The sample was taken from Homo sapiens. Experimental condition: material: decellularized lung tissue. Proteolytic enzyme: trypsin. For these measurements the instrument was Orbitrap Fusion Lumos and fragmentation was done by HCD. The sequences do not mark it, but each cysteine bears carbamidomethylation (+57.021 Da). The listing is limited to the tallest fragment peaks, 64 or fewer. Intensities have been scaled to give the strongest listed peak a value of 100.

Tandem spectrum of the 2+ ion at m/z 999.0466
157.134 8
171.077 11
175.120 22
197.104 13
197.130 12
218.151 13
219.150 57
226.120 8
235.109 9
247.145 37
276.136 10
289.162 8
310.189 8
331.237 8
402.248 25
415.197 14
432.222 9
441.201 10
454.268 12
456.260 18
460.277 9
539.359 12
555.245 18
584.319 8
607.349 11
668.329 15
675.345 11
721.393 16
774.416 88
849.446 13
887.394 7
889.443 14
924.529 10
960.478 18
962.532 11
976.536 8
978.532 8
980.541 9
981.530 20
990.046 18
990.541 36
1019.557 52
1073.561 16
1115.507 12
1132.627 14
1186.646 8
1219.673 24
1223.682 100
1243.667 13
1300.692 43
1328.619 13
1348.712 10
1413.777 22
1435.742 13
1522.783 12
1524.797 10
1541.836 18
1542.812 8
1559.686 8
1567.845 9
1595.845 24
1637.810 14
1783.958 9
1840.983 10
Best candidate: GRLEQLGGLLAN[+0.9840]VSGELGGR
Reliability: 0.99
Alternatives: nothing close
Molecular formula: C84H145N27O29
Calculated mass: 1996.0702 Da
Error: +4.3 ppm
Share of listed intensity explained: 50%
Cleavages seen: 14 of 19
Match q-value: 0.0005
From protein: EMILIN-1 (EMILIN1, Q9Y6C2)
Protein positions: 444-463
Species: Homo sapiens
Precursor neutral mass: 1996.079 Da
Stretches of unproven order: G1-R2, L3-E4, S14-E16
Fragment matches:
157.134 8 ?
171.077 11 ?
175.120 22 y1
197.104 13 b2-NH3
197.130 12 ?
218.151 13 ?
219.150 57 ?
226.120 8 ?
235.109 9 ?
247.145 37 ?
276.136 10 ?
289.162 8 y3
310.189 8 b3-NH3
331.237 8 ?
402.248 25 y4
415.197 14 ?
432.222 9 ?
441.201 10 ?
454.268 12 ?
456.260 18 b4
460.277 9 ?
539.359 12 ?
555.245 18 ?
584.319 8 b5
607.349 11 ?
668.329 15 ?
675.345 11 y7
721.393 16 ?
774.416 88 y8
849.446 13 ?
887.394 7 ?
889.443 14 y9
924.529 10 b9
960.478 18 y10
962.532 11 ?
976.536 8 ?
978.532 8 ?
980.541 9 ?
981.530 20 ?
990.046 18 parent-H2O²⁺
990.541 36 parent-NH3²⁺
1019.557 52 ?
1073.561 16 y11
1115.507 12 ?
1132.627 14 ?
1186.646 8 y12
1219.673 24 ?
1223.682 100 b12
1243.667 13 y13
1300.692 43 y14
1328.619 13 ?
1348.712 10 ?
1413.777 22 y15
1435.742 13 ?
1522.783 12 ?
1524.797 10 y16-NH3
1541.836 18 y16
1542.812 8 ?
1559.686 8 ?
1567.845 9 a16
1595.845 24 b16
1637.810 14 ?
1783.958 9 y18
1840.983 10 ?